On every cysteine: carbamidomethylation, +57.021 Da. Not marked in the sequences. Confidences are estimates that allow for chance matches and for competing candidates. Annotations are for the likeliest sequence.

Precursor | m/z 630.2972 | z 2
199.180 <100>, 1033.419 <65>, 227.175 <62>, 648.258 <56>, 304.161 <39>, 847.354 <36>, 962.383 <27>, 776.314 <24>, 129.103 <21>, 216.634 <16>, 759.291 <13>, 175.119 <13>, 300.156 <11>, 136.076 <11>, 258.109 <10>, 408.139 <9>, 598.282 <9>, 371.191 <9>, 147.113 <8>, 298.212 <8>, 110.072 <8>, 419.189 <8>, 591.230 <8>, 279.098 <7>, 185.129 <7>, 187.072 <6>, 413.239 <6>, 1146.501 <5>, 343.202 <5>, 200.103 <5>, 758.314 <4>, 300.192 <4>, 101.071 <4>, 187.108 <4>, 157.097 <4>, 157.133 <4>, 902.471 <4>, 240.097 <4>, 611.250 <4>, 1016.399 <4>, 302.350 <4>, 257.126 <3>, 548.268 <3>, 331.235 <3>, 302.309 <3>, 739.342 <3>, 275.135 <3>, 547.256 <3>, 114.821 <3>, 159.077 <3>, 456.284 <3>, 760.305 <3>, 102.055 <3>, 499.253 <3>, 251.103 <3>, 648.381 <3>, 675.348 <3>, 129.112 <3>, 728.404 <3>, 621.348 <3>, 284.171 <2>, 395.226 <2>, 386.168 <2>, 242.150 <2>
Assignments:
- y1, 175.119
- y2, 304.161
- y3, 419.189
- y6, 648.258
- y7, 776.314
- y8, 847.354
- y9, 962.383
- y10, 1033.419
- y11, 1146.501
- b2, 227.175
- b3, 298.212
- b4, 413.239
- y7-NH3, 759.291
- y10-NH3, 1016.399
- b4-H2O, 395.226
- a2, 199.180
- internal LA-CO, 157.133
- internal AD-CO, 159.077
- internal LA, 185.129
- internal AD, 187.072
- internal AQ, 200.103
- internal AQG, 257.126
- internal ADA, 258.109
- internal LAD, 300.156
- internal LADA, 371.191
- internal ADAQ, 386.168
- Q immonium, 101.071
- E immonium, 102.055
- R immonium, 129.112
Top hit: LLADAQGGDDER
Certainty: 0.99
Modified residues: none | Error: +0.7 ppm | Explained intensity: 75% | Order not fixed by the main ion series: G7-D9

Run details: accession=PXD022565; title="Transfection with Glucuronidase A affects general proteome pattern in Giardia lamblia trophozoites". The biological source of the sample is Giardia duodenalis assemblage B. Recorded for this sample: strain: WBC6; material: trophozoites; genotype: wild type (untransfected); medium: modified TYI-S-33. The protease here was trypsin. Fragmentation by HCD; spectra measured on Q Exactive HF.